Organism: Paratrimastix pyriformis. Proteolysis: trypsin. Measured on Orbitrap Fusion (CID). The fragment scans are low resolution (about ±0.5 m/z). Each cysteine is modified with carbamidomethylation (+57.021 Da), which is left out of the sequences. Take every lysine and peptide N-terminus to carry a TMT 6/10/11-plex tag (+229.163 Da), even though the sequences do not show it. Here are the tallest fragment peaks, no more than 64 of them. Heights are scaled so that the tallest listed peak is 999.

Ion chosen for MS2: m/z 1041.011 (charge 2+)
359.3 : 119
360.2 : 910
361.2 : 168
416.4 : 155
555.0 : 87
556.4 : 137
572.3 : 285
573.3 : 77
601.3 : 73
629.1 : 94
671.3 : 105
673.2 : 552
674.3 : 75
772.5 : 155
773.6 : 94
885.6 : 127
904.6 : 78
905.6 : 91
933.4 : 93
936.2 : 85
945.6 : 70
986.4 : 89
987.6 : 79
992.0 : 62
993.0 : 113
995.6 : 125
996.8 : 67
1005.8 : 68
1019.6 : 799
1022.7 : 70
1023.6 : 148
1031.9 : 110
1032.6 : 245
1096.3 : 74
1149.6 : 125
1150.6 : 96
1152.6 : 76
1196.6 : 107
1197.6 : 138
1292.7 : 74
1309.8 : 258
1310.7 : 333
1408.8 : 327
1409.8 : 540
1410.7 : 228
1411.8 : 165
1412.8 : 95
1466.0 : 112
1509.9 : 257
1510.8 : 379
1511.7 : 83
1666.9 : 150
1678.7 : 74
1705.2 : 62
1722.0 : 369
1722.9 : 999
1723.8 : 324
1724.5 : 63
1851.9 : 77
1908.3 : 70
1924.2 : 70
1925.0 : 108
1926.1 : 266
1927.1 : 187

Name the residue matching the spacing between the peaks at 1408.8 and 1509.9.
The peaks are 101.1 apart, matching threonine (T) with residue mass 101.0.

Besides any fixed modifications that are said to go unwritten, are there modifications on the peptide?
Modifications to report: none.

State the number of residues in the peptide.
It contains 17 residues.

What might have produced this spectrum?
EGPSATCYTLVTPDGQR (confidence 99%)

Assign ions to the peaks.
359.3 -> b1 | 360.2 -> y3 | 361.2 -> y3 iso1 | 416.4 -> b2 | 572.3 -> y5 | 573.3 -> y5 iso1 | 772.5 -> y7 or b6 | 885.6 -> y8 | 904.6 -> a7 | 1031.9 -> prec-H2O 2+ | 1149.6 -> y10 | 1150.6 -> y10 iso1 | 1196.6 -> b9 | 1309.8 -> y11 or b10 | 1408.8 -> b11 | 1509.9 -> b12 | 1722.0 -> b14 | 1722.9 -> y16 | 1723.8 -> y16 iso1

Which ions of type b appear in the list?
b1, b2, b9, b11, b12 and b14.

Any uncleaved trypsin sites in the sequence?
The peptide contains none.